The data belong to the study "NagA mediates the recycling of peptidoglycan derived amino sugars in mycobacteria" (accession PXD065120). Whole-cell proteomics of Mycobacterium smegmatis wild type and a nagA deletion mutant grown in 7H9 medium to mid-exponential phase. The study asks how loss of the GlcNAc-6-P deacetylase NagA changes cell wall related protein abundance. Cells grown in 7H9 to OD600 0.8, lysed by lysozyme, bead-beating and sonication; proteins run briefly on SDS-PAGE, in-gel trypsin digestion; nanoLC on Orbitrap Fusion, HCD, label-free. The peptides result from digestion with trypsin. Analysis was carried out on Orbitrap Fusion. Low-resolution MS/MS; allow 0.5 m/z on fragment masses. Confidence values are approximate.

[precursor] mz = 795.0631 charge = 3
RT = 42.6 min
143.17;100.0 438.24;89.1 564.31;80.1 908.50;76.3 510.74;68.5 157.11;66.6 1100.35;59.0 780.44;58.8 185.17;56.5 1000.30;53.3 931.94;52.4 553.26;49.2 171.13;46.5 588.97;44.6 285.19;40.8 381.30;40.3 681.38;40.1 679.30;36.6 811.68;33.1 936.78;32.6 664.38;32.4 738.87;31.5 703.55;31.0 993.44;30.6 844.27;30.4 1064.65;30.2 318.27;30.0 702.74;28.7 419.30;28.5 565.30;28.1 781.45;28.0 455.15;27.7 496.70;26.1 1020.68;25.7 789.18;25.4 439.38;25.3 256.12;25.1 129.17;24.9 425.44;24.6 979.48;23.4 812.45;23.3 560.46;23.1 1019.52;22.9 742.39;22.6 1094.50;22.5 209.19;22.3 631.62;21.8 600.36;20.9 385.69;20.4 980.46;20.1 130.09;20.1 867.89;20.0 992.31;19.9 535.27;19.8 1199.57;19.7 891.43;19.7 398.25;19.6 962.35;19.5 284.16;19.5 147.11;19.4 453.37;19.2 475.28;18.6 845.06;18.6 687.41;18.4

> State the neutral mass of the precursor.
Evaluating 3 × (m/z − 1.00728) gives 2382.167 Da.

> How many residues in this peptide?
Length: 24 residues.

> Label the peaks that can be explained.
564.31 -> y6, 679.30 -> y7, 780.44 -> y8, 908.50 -> y9, 979.48 -> y10, 1094.50 -> y11, 931.94 -> y19^2, 1000.30 -> y20^2, 1064.65 -> y21^2, 1100.35 -> y22^2, 185.17 -> b2, 256.12 -> b3, 475.28 -> b9^2, 1020.68 -> b10, 510.74 -> b10^2, 560.46 -> b11^2, 588.97 -> b12^2, 738.87 -> b15^2, 419.30 -> y4-NH3, 891.43 -> y9-NH3, 157.11 -> y1-H2O or a2, 789.18 -> p-H2O^3, 565.30 -> y6 13C, 781.45 -> y8 13C

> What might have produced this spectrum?
AIAEHGDRVAVGLDAQTDGAGGFR - 0.99

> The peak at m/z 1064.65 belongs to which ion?
Identity of m/z 1064.65: y21^2 - the last 21 residues (EHGDRVAVGLDAQTDGAGGFR), charge 2+.

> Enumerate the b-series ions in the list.
b2, b3, b9, b10, b11, b12 and b15.